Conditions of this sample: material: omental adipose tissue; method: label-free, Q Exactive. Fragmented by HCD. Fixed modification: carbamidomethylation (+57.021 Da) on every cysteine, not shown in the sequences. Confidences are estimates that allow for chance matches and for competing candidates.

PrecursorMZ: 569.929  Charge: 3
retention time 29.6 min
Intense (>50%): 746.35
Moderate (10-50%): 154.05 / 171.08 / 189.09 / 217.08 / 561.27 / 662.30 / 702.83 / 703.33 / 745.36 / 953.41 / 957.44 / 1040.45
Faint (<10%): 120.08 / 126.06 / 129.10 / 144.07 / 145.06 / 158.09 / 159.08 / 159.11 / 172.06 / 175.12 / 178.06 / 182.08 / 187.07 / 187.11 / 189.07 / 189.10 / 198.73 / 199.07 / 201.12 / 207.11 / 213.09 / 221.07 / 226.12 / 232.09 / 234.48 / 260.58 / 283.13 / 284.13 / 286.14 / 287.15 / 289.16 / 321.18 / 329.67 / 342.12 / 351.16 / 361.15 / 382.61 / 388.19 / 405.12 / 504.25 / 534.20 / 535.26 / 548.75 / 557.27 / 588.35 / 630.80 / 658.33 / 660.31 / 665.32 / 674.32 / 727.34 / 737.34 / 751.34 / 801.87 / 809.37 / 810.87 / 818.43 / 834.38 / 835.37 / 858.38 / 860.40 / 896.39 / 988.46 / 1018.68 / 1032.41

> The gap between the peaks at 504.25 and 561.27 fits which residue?
Subtraction gives 57.02, which matches the residue mass of glycine (G) (57.02).

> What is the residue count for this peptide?
The peptide is 17 residues long.

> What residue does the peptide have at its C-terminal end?
That is arginine (R).

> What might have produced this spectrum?
SESGSFRPDSPGSGNAR
Confidence: 99%
Competing matches: -

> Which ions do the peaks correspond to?
120.08 (imm. F) | 145.06 (SG internal) | 158.09 (y_1-NH3) | 175.12 (y_1) | 189.09 (a_2) | 199.07 (b_2-H2O) | 213.09 (PD internal) | 217.08 (b_2) | 232.09 (SGS internal) | 329.67 (y_7 2+) | 504.25 (y_5) | 548.75 (y_11-NH3 2+) | 557.27 (y_11 2+) | 561.27 (y_6) | 630.80 (y_12 2+) | 658.33 (y_7) | 665.32 (y_13-H2O 2+) | 674.32 (y_13 2+) | 702.83 (y_14 2+) | 703.33 (y_14 2+ iso1) | 737.34 (y_15-H2O 2+) | 745.36 (y_8) | 746.35 (y_15 2+) | 801.87 (y_16-H2O 2+) | 810.87 (y_16 2+) | 957.44 (y_10)